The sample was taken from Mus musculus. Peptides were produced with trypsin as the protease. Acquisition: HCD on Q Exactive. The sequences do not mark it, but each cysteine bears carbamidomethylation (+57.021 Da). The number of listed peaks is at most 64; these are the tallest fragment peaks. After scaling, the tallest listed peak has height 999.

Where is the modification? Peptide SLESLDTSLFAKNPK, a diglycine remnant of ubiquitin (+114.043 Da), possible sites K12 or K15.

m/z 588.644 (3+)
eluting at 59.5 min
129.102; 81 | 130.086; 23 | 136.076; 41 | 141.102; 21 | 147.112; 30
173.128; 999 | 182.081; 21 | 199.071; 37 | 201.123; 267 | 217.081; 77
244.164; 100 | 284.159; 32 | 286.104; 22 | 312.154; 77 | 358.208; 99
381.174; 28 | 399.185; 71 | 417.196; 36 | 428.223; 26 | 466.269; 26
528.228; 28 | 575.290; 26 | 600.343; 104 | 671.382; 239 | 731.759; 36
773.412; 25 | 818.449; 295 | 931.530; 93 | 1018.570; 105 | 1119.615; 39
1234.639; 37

The answer is K12, corresponding to SLESLDTSLFAK(gg)NPK. y1+ at 147.112 and y2+ at 244.164 can be explained by K12 but not by K15.

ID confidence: 99%
Fragment annotation: y1-H2O+ 129.102, y1-NH3+ 130.086, y1+ 147.112, a2+ 173.128, internal ES-H2O 199.071, b2+ 201.123, internal ES 217.081, y2+ 244.164, b3-H2O+ 312.154, y3+ 358.208, b4-H2O+ 399.185, b4+ 417.196, internal AK(gg)N 428.223, y7++ 466.269, internal FAK(gg)N 575.290, y4+ 600.343, y5+ 671.382, y6+ 818.449, y7+ 931.530, y8+ 1018.570, y9+ 1119.615, y10+ 1234.639